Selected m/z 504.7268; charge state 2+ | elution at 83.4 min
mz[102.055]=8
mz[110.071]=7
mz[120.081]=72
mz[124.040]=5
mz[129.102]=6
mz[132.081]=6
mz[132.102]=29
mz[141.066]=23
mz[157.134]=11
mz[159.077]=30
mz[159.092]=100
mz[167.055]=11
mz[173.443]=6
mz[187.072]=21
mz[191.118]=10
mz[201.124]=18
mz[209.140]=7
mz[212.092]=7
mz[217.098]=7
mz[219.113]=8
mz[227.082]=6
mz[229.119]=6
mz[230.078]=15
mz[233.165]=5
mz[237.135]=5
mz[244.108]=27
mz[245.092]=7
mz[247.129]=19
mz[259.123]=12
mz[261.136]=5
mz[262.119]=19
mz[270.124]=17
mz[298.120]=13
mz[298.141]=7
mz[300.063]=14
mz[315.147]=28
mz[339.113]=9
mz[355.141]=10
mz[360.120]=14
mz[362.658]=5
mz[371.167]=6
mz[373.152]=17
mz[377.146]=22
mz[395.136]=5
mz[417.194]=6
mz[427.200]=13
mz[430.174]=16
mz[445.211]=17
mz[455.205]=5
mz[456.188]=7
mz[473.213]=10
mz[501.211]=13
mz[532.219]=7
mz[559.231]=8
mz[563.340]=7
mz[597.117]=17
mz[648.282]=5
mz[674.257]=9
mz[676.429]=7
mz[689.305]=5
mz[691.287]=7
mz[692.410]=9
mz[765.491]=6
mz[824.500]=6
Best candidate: GEWGAFNDI - secure, 99%
Calculated monoisotopic mass: 1007.4349 Da
Matched intensity: 47%
Bond coverage: 7 of 8
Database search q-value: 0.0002
Annotated peaks: immonium E = 102.055; immonium F = 120.081; y_1 = 132.102; a_2 = 159.077; immonium W = 159.092; b_2 = 187.072; y_2-H2O = 229.119; y_2 = 247.129; internal WGA = 315.147; b_3-H2O = 355.141; b_3 = 373.152; internal FND = 377.146; b_4 = 430.174; a_5 = 473.213; b_5 = 501.211; b_6 = 648.282

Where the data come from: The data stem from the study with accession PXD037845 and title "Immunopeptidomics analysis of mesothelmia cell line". The sample was taken from Homo sapiens. The peptides under study were measured in the absence of a protease digestion step. Run on Orbitrap Fusion.